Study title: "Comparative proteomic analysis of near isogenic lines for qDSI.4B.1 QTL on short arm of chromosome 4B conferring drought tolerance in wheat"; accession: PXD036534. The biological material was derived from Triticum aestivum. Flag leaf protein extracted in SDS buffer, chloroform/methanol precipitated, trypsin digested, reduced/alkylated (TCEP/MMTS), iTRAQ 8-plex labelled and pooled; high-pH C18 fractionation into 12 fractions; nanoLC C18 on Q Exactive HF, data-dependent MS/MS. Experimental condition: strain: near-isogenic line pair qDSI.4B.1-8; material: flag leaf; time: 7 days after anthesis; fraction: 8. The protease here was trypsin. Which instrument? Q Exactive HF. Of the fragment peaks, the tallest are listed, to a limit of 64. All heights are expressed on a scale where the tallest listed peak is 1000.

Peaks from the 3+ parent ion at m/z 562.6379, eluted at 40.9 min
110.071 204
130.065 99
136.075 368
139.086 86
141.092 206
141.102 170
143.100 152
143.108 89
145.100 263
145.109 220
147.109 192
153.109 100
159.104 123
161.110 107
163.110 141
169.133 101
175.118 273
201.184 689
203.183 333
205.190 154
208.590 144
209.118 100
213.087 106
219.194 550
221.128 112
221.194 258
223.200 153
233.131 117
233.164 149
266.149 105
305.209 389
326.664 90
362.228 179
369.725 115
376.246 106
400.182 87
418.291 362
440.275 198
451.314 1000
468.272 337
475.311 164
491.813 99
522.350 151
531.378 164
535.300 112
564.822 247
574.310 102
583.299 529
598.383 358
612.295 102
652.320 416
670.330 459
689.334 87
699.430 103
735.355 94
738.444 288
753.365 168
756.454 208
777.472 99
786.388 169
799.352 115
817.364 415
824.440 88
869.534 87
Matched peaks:
451.314  y1 +K[iTRAQ8plex]
598.383  y2 +F
699.430  y3 +T
756.454  y4 +G
869.534  y5 +L
468.272  b1 +[iTRAQ8plex]-Y
583.299  b2 +D
670.330  b3 +S
817.364  b4 +M[Oxidation]
738.444  y4-H2O
369.725  y4-H2O^2
652.320  b3-H2O
753.365  b4-CH4SO
799.352  b4-H2O
440.275  a1
136.075  imm Y
305.209  whole tag
Call: [iTRAQ8plex]-YDSM[Oxidation]LGTFK[iTRAQ8plex]
ID confidence: confident, 99%
Modifications: an iTRAQ 8-plex tag on the N-terminus, oxidation on M4 and an iTRAQ 8-plex tag on K9
Precursor error: -2.2 ppm
Cleavages seen: 8 of 8
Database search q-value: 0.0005
Residues whose order the peaks leave open: none